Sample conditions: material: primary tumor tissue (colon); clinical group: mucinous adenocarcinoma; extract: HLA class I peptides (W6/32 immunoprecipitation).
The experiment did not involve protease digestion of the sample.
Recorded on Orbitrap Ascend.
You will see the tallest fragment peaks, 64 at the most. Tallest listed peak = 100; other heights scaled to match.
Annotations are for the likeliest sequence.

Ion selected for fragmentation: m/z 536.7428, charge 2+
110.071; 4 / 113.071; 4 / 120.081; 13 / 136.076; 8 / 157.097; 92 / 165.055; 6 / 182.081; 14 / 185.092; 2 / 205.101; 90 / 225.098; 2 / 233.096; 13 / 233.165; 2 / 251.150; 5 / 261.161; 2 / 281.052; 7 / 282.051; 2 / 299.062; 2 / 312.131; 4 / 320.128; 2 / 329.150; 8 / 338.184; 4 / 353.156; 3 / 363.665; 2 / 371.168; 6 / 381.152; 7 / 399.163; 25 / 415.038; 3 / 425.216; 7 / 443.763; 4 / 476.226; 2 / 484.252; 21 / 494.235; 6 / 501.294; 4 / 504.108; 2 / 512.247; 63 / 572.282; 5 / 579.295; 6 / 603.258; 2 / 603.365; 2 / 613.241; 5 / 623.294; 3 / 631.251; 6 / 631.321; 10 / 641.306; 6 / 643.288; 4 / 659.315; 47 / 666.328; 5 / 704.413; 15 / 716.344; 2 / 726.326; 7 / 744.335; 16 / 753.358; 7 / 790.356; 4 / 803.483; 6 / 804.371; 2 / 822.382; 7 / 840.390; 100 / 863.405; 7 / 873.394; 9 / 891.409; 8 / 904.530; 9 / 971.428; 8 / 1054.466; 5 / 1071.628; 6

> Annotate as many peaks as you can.
y1 +Y (182.081); y2 +F (329.150); y4 +HL (579.295); y5 +S (666.328); y6 +S (753.358); y7 +S (840.390); y8 +M (971.428); b2 +TM (233.096); b3 +S (320.128); b6 +SSH (631.251); b7 +L (744.335); b8 +F (891.409); y7-H2O (822.382); b6-H2O (613.241); b7-H2O (726.326); b7-H2O++ (363.665); b8-H2O (873.394); a2 (205.101); a6 (603.258); a7 (716.344); a8 (863.405); internal SH (225.098); internal LF-CO (233.165); internal HL (251.150); internal LF (261.161); internal SSH (312.131); internal SHL (338.184); internal SSSH (399.163); internal SSHL (425.216); imm(H) (110.071); imm(F) (120.081); imm(Y) (136.076)

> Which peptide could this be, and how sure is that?
1. TMSSSHLFY [99%]

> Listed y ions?
y1, y2, y4, y5, y6, y7 and y8.